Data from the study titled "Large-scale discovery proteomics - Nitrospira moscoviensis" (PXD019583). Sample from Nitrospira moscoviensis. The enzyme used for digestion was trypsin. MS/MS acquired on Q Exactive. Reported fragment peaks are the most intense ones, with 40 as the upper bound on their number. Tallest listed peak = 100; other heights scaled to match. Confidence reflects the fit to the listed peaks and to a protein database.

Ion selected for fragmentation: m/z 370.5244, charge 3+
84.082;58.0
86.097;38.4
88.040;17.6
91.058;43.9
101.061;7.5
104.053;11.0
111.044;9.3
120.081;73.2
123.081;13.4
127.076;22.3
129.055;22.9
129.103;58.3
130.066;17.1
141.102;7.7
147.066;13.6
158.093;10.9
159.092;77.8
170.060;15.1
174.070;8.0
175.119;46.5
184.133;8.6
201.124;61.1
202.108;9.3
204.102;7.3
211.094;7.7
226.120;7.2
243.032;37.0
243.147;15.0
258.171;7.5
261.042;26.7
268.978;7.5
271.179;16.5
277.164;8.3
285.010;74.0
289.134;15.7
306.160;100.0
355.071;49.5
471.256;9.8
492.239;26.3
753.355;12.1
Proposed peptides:
1. DLKNFWMR - 99%
PTMs: none
Molecular formula: C51H76N14O12S
Calculated monoisotopic mass: 1108.5488 Da
Precursor mass error: +2.3 ppm
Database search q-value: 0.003
Protein: Alginate export domain-containing protein (NITMOv2_4425, A0A0K2GIM6)
Protein's organism: Nitrospira moscoviensis
Precursor neutral mass: 1108.551 Da
Fragment matches: 306.16: y2 | 159.09: Imm-W | 120.08: Imm-F | 201.12: a2 | 84.08: Imm-K-NH3 | 175.12: y1 | 86.10: Imm-L/I | 492.24: y3 | 88.04: a1 | 289.13: y2-NH3 | 243.15: internal KN | 753.36: y5 | 104.05: Imm-M | 158.09: y1-NH3 | 471.26: b4